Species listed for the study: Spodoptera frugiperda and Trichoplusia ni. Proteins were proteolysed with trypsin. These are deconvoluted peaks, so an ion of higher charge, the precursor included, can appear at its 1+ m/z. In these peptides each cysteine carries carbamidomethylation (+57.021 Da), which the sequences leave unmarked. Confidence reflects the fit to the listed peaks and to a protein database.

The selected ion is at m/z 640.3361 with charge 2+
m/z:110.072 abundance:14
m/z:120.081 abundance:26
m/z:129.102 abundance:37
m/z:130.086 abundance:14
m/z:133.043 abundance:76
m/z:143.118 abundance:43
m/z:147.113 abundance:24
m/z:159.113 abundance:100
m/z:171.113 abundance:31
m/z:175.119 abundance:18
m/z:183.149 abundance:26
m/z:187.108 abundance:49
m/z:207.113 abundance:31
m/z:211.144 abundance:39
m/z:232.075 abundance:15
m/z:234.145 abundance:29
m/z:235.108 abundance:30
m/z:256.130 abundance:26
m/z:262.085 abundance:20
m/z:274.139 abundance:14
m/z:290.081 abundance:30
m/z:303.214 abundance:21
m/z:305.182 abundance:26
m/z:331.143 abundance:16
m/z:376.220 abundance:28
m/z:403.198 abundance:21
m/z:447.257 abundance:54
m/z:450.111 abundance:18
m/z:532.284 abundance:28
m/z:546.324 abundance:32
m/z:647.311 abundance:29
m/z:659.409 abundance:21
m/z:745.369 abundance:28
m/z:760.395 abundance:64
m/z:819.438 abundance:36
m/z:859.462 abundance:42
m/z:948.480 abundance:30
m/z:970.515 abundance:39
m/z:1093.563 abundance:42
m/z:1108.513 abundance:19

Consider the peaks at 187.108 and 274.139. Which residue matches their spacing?
The distance between the peaks is 87.031, which fits the residue mass of serine (S), 87.032.

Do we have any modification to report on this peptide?
None to report.

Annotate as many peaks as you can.
147.113 y1 +K, 303.214 y2 +R, 532.284 y4 +ND, 647.311 y5 +D, 760.395 y6 +L, 859.462 y7 +V, 1093.563 y9 +SF, 187.108 b2 +SV, 274.139 b3 +S, 129.102 y1-18, 130.086 y1-17, 256.130 b3-18, 403.198 b4-18, 159.113 a2, 447.257 internal SFVL, 120.081 imm F

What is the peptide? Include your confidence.
SVSFVLDNDRK
Confidence in the match: almost certain
Also possible: nothing close